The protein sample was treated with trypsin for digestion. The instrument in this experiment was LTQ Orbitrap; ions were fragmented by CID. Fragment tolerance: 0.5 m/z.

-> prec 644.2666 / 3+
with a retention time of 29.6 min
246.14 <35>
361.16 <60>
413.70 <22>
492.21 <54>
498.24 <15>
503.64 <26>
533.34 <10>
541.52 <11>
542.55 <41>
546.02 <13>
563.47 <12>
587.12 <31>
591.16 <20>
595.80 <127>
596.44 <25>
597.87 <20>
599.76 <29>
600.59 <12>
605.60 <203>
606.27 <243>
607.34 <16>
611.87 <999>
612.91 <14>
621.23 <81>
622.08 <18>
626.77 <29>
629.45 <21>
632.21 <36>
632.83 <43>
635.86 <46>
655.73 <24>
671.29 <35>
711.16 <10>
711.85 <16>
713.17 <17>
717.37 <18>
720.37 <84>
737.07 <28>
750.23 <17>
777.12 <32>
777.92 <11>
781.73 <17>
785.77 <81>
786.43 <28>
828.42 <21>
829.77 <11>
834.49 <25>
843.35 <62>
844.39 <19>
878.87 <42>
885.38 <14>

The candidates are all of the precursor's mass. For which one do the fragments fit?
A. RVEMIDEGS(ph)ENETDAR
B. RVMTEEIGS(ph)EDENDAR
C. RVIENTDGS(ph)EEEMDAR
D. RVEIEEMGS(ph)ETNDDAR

Best fit: C
Matched b and y ions: 8 for A, 7 for B, 18 for C and 9 for D.

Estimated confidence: secure
Matched peaks:
y2 246.14
y3 361.16
y4 492.21
y5 621.23
b7 828.42
b8 885.38
b11^2 655.73
b12^2 720.37
b13^2 785.77
b14^2 843.35
b12-H3PO4^2 671.29
b13-H3PO4^2 737.07
p-H3PO4^3 611.87
y5 isotope 622.08